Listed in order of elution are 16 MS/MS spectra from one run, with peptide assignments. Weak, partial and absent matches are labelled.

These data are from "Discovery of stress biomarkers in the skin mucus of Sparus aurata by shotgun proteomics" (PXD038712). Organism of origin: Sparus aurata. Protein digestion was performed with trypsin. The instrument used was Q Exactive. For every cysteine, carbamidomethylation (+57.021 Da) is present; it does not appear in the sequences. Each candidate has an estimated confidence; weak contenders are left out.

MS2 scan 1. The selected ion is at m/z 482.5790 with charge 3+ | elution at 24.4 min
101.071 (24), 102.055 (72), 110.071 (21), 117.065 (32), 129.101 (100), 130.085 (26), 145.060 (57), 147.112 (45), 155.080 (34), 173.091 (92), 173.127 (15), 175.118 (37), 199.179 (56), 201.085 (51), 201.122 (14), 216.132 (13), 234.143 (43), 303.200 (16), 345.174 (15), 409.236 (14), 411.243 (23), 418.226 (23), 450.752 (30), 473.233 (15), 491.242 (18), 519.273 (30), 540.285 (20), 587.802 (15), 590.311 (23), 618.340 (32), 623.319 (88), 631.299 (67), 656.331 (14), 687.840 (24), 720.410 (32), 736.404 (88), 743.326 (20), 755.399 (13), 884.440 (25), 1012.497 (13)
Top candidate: AEAARDEIVEQSK
Estimated confidence: 99%
Runners-up: none found
PTMs: none | Formula: C59H100N18O24 | Precursor mass error: -0.4 ppm | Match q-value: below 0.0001
Assignments: 129.10 = y1-H2O, 173.09 = a2, 623.32 = y11^2, 102.06 = imm E, 201.09 = b2, 147.11 = y1, 234.14 = y2, 130.09 = y1-NH3, 687.84 = y12^2, 101.07 = imm Q, 590.31 = y5, 743.33 = b7, 491.24 = y4, 587.80 = y10^2, 473.23 = y4-H2O, 345.17 = y3-NH3, 216.13 = y2-H2O

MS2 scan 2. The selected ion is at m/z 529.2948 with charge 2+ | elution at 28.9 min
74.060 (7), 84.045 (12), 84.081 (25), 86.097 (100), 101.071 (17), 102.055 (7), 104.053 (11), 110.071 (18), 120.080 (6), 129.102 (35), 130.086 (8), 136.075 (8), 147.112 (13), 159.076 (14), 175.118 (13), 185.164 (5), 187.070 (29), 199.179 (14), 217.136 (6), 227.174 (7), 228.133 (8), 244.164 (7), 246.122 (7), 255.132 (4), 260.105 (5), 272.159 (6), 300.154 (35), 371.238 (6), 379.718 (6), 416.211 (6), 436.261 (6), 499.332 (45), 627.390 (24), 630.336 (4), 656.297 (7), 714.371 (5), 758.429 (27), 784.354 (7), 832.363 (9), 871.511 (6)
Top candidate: DALMQPVRK
Estimated confidence: 99%
Runners-up: none found
PTMs: none | Formula: C45H80N14O13S | Precursor mass error: +0.0 ppm | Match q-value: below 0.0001
Assignments: 86.10 = imm L/I, 499.33 = y4, 129.10 = y1-H2O, 300.15 = b3, 187.07 = b2, 758.43 = y6, 84.08 = imm K-NH3, 627.39 = y5, 101.07 = imm Q, 159.08 = a2, 147.11 = y1, 84.05 = imm Q-NH3, 104.05 = imm M, 130.09 = y1-NH3, 656.30 = b6, 436.26 = y7^2, 379.72 = y6^2, 272.16 = a3, 871.51 = y7, 260.11 = int(MQ)

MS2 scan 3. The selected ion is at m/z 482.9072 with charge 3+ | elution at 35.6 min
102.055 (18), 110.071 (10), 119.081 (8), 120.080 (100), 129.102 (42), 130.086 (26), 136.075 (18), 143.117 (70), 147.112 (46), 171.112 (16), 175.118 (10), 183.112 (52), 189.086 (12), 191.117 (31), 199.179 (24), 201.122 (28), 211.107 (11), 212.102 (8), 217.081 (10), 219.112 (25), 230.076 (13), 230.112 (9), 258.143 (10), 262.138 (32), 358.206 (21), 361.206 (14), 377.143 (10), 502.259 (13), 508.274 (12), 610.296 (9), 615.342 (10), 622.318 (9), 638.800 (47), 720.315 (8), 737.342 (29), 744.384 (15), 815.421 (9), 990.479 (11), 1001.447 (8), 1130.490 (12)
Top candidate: AVSEDEARELAEK
Estimated confidence: 90%
Runners-up: none found
PTMs: none | Formula: C59H99N17O25 | Precursor mass error: -0.0 ppm | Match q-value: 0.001
Assignments: 143.12 = a2, 638.80 = y11^2, 147.11 = y1, 129.10 = y1-H2O, 130.09 = y1-NH3, 102.06 = imm E, 171.11 = b2, 258.14 = b3
Likely also present: FAELGSPNK, 2+, precursor 481.75. Ions: 219.11 = b2, 358.21 = y3, 502.26 = y5, 615.34 = y6, 744.38 = y7, 815.42 = y8

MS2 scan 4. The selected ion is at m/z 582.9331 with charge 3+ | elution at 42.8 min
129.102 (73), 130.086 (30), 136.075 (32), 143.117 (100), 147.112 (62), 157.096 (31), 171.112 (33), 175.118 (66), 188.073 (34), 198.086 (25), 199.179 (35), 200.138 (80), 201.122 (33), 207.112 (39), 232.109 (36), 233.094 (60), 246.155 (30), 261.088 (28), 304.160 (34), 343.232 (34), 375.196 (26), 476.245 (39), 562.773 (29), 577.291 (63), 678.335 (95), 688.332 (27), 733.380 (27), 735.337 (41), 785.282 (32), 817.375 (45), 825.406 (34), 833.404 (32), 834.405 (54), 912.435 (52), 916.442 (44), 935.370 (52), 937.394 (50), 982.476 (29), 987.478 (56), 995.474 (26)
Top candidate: MEQYAHAVENAQEAR
Estimated confidence: 99%
Runners-up: none found
PTMs: none | Formula: C72H111N23O26S | Precursor mass error: -0.9 ppm | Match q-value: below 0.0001
Assignments: 175.12 = y1, 233.09 = a2, 987.48 = y9, 817.38 = y7, 916.44 = y8, 735.34 = y13-NH3^2, 136.08 = imm Y, 246.16 = y2, 562.77 = y10^2, 261.09 = b2, 688.33 = y6, 375.20 = y3

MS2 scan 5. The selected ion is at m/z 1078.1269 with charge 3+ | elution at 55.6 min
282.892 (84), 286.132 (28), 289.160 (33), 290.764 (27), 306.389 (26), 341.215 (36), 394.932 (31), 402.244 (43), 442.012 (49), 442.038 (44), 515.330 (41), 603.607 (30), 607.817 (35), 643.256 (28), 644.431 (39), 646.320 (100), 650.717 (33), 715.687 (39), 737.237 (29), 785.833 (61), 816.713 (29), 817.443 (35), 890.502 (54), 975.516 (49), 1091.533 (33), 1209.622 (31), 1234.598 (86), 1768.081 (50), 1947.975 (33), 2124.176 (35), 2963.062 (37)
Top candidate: VTEGSDGTGSDGTGSDGTGSDGTGSDGTGSGTLLNR
Estimated confidence: 60%
Runners-up: none of these [40%]
Assignments: 1234.60 = y13, 975.52 = y10, 402.24 = y3, 515.33 = y4, 341.22 = int(LLN), 817.44 = y8, 289.16 = y2

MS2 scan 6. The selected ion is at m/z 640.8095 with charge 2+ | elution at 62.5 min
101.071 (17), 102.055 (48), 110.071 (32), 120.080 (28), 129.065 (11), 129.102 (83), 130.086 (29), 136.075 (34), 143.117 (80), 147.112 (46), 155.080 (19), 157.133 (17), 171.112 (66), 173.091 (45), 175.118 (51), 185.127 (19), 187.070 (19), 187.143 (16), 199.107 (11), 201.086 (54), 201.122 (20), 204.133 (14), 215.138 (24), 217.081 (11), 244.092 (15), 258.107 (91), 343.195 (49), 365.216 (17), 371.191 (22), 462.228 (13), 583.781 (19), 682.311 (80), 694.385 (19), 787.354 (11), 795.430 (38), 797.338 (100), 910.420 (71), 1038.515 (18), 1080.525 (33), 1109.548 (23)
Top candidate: AEGLIDGYTGER
Estimated confidence: 99%
Runners-up: none found
PTMs: none | Formula: C54H85N15O21 | Precursor mass error: +0.0 ppm | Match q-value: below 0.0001
Assignments: 797.34 = y7, 258.11 = b3, 143.12 = int(GL-CO), 682.31 = y6, 910.42 = y8, 171.11 = int(GL), 201.09 = b2, 175.12 = y1, 343.20 = a4, 102.06 = imm E, 173.09 = a2, 136.08 = imm Y, 1080.53 = y10, 371.19 = b4, 187.07 = int(EG), 462.23 = y4

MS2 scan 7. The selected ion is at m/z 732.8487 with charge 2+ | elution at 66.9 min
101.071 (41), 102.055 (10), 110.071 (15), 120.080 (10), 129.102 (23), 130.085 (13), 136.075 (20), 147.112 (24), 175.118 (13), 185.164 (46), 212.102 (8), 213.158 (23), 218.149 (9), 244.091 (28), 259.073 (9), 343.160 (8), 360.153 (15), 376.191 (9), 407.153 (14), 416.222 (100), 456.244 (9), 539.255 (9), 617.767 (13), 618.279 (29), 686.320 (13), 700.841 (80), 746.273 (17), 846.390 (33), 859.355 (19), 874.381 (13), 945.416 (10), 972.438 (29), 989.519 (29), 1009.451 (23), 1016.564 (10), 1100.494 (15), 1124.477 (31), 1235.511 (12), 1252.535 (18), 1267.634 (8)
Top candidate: IVQDYLDSDPSGR
Estimated confidence: 99%
Runners-up: none found
PTMs: none | Formula: C62H97N17O24 | Precursor mass error: -4.4 ppm | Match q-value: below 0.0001
Assignments: 416.22 = y4, 185.16 = a2, 101.07 = imm Q, 846.39 = y8, 1124.48 = y10, 618.28 = y6, 244.09 = int(QD), 1009.45 = y9, 213.16 = b2, 136.08 = imm Y, 1252.54 = y11, 407.15 = int(QDY), 617.77 = y11-H2O^2, 175.12 = y1, 1235.51 = y11-NH3, 456.24 = b4, 343.16 = int(VQD)

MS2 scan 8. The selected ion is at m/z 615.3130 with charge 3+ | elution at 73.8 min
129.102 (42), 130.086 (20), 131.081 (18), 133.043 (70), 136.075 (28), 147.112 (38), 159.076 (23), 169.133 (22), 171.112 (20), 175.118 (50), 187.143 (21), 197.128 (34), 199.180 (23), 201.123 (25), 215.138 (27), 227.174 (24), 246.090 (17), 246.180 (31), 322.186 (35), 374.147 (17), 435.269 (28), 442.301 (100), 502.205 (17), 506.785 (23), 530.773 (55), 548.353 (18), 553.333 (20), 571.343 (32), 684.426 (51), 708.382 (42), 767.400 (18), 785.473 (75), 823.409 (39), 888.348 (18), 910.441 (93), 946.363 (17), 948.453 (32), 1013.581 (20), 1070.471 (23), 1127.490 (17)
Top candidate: MNQQNSQDLTLEPVVK
Estimated confidence: 99%
Runners-up: none found
PTMs: none | Formula: C77H130N22O28S | Precursor mass error: +1.4 ppm | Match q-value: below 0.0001
Assignments: 442.30 = y4, 785.47 = y7, 684.43 = y6, 129.10 = y1-H2O, 147.11 = y1, 571.34 = y5, 246.18 = y2, 130.09 = y1-NH3, 553.33 = y5-H2O, 1013.58 = y9, 246.09 = b2, 374.15 = b3, 502.21 = b4, 946.36 = b8

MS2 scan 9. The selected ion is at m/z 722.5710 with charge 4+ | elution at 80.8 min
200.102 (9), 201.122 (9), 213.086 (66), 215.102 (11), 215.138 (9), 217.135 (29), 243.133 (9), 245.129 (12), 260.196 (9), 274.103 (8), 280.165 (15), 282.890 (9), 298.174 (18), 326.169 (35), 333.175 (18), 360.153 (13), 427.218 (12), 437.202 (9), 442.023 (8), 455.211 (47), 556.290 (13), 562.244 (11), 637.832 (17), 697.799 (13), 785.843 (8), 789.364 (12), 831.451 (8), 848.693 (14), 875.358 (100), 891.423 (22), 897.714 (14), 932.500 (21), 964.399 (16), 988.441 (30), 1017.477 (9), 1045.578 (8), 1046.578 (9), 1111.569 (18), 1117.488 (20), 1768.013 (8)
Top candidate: VPFDASTLHQSDAM(ox)AAQHGMVDGGDGEK
Estimated confidence: 55%
Runners-up: none of these [45%]
Assignments: 333.18 = y3, 964.40 = y10, 848.69 = y25^3, 897.71 = y26^3, 697.80 = y27^4, 562.24 = y6, 785.84 = b15-NH3^2

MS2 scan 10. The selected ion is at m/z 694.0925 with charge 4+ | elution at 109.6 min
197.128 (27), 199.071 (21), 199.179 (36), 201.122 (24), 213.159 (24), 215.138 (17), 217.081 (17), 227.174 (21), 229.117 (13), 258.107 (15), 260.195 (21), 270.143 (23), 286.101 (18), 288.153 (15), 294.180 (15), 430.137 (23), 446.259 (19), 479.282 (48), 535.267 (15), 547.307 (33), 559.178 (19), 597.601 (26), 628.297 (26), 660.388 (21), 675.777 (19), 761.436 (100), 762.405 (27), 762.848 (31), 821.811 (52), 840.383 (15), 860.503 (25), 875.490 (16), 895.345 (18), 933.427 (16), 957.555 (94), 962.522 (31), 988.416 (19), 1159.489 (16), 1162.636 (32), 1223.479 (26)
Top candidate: GAGETTGVVHFEQESESAPVTLTGEIK
Estimated confidence: 90%
Runners-up: none found
PTMs: none | Formula: C119H189N31O45 | Precursor mass error: -1.6 ppm | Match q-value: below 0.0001
Assignments: 761.44 = y7, 957.56 = y9, 479.28 = y9^2, 547.31 = y5, 860.50 = y8, 660.39 = y6, 260.20 = y2, 446.26 = y4, 258.11 = int(AGE)

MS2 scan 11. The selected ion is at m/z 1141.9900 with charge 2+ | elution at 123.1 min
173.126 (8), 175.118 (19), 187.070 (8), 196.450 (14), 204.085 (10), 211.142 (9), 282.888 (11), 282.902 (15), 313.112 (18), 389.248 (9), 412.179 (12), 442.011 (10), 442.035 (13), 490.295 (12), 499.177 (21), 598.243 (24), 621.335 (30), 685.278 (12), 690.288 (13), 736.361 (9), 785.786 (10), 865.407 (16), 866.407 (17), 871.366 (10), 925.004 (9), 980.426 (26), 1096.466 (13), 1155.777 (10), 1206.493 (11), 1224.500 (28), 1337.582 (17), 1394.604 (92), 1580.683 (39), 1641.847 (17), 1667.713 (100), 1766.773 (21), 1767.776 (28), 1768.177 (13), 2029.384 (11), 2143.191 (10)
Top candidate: GEGDGTVSWGLEDDEDMTLTR
Estimated confidence: 99%
Runners-up: none found
PTMs: none | Formula: C93H143N25O40S | Precursor mass error: +0.4 ppm | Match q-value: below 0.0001
Assignments: 1667.71 = y14, 1394.60 = y12, 1580.68 = y13, 621.34 = y5, 1224.50 = y10, 1767.78 = y15 isotope, 980.43 = y8, 598.24 = b7-H2O, 499.18 = b6-H2O, 1766.77 = y15, 175.12 = y1, 866.41 = y7 isotope, 1337.58 = y11, 865.41 = y7, 490.30 = y4, 685.28 = b8-H2O, 1206.49 = y10-H2O, 736.36 = y6, 389.25 = y3, 187.07 = b2

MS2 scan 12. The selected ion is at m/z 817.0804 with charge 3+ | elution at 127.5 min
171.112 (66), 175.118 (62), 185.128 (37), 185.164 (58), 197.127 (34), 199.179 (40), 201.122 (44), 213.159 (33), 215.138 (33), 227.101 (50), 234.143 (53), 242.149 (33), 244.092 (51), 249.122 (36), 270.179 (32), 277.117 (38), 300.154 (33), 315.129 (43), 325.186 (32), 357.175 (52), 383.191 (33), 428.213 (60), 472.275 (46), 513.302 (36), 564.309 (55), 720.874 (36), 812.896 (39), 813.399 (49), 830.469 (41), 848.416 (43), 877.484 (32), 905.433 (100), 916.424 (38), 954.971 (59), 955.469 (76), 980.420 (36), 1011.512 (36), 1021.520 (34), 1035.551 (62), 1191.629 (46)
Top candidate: LGADALVNAANEDLDHGGGVAAALSK
Estimated confidence: 90%
Runners-up: none found
PTMs: none | Formula: C103H169N31O38 | Precursor mass error: -2.1 ppm | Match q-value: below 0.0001
Assignments: 905.43 = y19^2, 955.47 = y20^2 isotope, 171.11 = b2, 428.21 = b5, 954.97 = y20^2, 234.14 = y2, 357.18 = b4, 244.09 = int(GAD), 813.40 = y17^2 isotope, 472.28 = y5-NH3, 201.12 = y4-NH3^2, 315.13 = int(ANE), 848.42 = y18^2, 830.47 = y10, 812.90 = y17^2, 1011.51 = y21^2, 300.15 = int(DAL), 242.15 = b3

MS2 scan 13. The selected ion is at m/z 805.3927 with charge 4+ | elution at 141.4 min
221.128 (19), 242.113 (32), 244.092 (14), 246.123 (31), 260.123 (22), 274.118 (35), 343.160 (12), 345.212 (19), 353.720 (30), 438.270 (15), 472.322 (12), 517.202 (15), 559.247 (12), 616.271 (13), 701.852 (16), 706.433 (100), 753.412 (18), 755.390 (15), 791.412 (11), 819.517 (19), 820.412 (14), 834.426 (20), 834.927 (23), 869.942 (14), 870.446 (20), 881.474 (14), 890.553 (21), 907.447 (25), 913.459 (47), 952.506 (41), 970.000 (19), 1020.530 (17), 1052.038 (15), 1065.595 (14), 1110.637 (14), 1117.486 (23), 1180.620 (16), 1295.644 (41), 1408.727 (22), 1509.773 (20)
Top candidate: SWQDVQTSNAYLSASATLDDIAQSEVYKK
Estimated confidence: 99%
Runners-up: none found
PTMs: none | Formula: C140H216N36O51 | Precursor mass error: +0.1 ppm | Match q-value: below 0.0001
Assignments: 913.46 = y17^2, 952.51 = y8, 1295.64 = y11, 274.12 = b2, 242.11 = int(SAT-H2O), 246.12 = a2, 1117.49 = b10, 834.93 = y15^2 isotope, 1408.73 = y12, 260.12 = int(SAT), 1509.77 = y13, 834.43 = y15^2, 870.45 = y16^2 isotope, 970.00 = y18^2, 753.41 = y6, 1180.62 = y10, 517.20 = b4, 755.39 = y13^2, 438.27 = y3, 881.47 = y7, 869.94 = y16^2, 244.09 = int(QD), 1065.60 = y9, 616.27 = b5, 343.16 = int(QDV)

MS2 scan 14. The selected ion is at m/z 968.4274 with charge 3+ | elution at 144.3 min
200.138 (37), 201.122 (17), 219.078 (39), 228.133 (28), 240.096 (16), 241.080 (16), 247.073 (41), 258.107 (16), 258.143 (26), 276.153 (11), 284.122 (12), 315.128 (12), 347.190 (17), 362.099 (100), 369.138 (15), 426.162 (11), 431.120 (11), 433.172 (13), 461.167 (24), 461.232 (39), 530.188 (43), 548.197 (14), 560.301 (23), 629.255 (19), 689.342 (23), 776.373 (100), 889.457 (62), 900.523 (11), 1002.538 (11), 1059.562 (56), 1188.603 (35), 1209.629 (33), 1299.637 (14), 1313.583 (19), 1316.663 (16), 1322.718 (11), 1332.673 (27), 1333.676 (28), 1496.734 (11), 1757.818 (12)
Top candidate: DMDVSVYDFEEEQQEGLLSEVNAEK
Estimated confidence: 99%
Runners-up: none found
PTMs: none | Formula: C123H187N29O50S | Precursor mass error: -3.4 ppm | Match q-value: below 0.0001
Assignments: 362.10 = b3, 776.37 = y7, 889.46 = y8, 1059.56 = y10, 530.19 = b5-H2O, 247.07 = b2, 461.23 = y4, 219.08 = a2, 1188.60 = y11, 258.14 = y2-H2O, 461.17 = b4, 560.30 = y5, 689.34 = y6, 629.26 = b6-H2O, 347.19 = y3, 201.12 = int(LS), 258.11 = int(EQ), 240.10 = int(EQ-H2O), 1316.66 = y12, 548.20 = b5, 1299.64 = y12-NH3, 433.17 = a4, 315.13 = int(QEG), 276.15 = y2, 1002.54 = y9, 426.16 = int(YDF)

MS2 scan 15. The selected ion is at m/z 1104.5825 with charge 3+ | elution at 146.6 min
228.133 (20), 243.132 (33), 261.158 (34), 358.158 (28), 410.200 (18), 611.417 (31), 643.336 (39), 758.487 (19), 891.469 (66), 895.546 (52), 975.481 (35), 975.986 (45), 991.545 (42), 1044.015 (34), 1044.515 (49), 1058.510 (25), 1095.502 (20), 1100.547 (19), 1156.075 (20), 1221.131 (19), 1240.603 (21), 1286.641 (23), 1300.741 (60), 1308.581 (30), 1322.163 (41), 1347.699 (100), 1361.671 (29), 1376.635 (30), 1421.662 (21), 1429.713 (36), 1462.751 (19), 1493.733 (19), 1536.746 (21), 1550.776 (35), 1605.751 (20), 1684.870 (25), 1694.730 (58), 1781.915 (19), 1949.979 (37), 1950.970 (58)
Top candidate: VILEDVAMLQIHPDQFTYTSDHFPIIIR
Estimated confidence: 90%
Runners-up: none found
PTMs: none | Formula: C153H235N37O43S | Precursor mass error: +5.9 ppm | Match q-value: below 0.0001
Assignments: 1950.97 = b17, 895.55 = y7, 1044.52 = y17^2 isotope, 975.99 = b17^2, 1322.16 = y22^2, 1949.98 = y16, 975.48 = y16^2, 1044.02 = y17^2, 611.42 = y5, 358.16 = int(LED), 1684.87 = b15-H2O, 1286.64 = y21^2, 1156.08 = y19-NH3^2, 1100.55 = y18^2, 1221.13 = y20^2, 758.49 = y6, 1493.73 = y25^2, 1462.75 = y12

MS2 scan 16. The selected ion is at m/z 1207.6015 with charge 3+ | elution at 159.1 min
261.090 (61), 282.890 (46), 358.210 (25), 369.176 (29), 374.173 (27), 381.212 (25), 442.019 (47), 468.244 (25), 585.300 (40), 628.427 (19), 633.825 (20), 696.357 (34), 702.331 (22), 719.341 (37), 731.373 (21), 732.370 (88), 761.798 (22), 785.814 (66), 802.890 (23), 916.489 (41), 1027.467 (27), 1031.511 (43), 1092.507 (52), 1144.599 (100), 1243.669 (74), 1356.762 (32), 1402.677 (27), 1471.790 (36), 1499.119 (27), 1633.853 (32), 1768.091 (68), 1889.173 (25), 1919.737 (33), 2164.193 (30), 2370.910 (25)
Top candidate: MEIPFLTEMPEAAVIDEAYNLVIDAIFGFSFK
Estimated confidence: 90%
Runners-up: none found
PTMs: none | Formula: C170H254N34O49S2 | Precursor mass error: -1.2 ppm | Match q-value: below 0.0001
Assignments: 1144.60 = y10, 732.37 = y6, 1243.67 = y11, 261.09 = b2, 1092.51 = b9, 1031.51 = y9, 916.49 = y8, 585.30 = y5, 719.34 = int(PFLTEM), 1633.85 = y14, 1356.76 = y12, 369.18 = int(PEAA), 374.17 = b3, 381.21 = y3, 358.21 = int(IPF), 468.24 = int(PEAAV), 731.37 = b6